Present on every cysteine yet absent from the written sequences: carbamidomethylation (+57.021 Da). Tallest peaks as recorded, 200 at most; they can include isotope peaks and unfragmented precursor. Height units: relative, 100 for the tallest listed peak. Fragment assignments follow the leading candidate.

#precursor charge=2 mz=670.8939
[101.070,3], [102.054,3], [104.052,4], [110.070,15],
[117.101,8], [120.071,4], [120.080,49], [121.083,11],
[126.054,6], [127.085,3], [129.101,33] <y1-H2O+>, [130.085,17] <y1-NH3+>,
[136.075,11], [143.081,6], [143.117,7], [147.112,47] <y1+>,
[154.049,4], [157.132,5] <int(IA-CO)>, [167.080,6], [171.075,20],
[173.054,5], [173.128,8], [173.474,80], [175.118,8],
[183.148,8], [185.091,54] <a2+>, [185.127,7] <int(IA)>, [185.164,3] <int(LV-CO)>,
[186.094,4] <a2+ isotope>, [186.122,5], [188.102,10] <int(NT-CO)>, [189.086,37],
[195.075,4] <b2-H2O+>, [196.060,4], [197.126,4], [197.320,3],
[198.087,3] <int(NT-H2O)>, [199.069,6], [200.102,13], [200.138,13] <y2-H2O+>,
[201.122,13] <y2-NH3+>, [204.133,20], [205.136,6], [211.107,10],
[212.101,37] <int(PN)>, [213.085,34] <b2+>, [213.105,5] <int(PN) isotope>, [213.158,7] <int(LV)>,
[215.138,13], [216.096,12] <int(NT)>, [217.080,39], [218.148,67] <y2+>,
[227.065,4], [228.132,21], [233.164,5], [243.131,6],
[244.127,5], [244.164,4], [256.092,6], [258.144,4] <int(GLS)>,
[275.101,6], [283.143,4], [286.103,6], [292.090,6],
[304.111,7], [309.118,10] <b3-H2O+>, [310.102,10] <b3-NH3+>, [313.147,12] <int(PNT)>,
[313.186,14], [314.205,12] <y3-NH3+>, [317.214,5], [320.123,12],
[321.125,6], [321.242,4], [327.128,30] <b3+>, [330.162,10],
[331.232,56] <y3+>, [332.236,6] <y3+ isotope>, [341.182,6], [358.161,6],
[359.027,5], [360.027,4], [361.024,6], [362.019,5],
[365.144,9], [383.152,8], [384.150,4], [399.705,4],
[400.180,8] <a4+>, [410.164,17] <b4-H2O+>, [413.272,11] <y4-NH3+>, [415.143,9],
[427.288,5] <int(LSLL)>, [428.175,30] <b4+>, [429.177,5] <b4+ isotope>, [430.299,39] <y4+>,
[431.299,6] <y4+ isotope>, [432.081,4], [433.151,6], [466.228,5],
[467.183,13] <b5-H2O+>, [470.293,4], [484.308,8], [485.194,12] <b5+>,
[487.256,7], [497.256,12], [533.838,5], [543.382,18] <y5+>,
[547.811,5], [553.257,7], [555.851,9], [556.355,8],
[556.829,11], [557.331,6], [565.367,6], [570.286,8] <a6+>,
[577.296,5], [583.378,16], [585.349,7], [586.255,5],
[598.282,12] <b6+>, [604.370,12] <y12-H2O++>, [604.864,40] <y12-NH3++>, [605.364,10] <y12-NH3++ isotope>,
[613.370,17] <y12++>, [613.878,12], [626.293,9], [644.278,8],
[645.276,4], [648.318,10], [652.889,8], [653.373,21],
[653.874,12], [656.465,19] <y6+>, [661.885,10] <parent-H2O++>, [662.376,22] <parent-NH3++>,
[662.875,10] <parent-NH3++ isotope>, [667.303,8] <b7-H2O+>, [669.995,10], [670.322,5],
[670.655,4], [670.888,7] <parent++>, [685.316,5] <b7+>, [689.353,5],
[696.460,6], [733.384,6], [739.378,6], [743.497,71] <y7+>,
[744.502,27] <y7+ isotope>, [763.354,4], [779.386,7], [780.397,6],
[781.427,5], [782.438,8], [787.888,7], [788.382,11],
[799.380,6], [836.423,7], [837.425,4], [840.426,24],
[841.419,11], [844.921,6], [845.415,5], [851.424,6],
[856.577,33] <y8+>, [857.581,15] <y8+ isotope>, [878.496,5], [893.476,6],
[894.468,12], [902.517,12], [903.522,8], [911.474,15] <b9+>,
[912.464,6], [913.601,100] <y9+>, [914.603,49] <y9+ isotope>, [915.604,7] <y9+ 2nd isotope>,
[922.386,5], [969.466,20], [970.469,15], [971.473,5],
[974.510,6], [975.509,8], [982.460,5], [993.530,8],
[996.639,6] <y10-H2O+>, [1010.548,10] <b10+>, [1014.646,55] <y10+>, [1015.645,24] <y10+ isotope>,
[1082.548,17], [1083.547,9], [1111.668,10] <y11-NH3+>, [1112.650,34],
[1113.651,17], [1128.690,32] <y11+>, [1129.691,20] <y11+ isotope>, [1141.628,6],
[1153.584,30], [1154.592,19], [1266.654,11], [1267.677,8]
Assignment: DPNTGLSLLVIAK, probability 0.99
Modified residues: none; Chemical formula: C60H105N15O19; Monoisotopic mass: 1339.7711 Da; Mass error: +1.6 ppm; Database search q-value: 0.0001; Measured neutral mass: 1339.773 Da; Residues the ladder does not order: none
Looks chimeric with: SESEIAQIALETLEGHQR (3+, m/z 671.01): 175.118 -> y1+, 217.080 -> b2+, 304.111 -> b3+, 433.151 -> b4+, 497.256 -> y4+, 626.293 -> y5+, 739.378 -> y6+, 840.426 -> y7+, 969.466 -> y8+, 1082.548 -> y9+, 1153.584 -> y10+

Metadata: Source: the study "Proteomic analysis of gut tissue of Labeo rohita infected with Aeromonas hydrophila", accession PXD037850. The sample is from Labeo rohita. Sample conditions: material: intestine tissue; treatment: vehicle (PBS injection); time: 48 hours post infection. The proteins underwent trypsin digestion. Tandem mass spectra were obtained on Orbitrap Fusion by means of HCD fragmentation.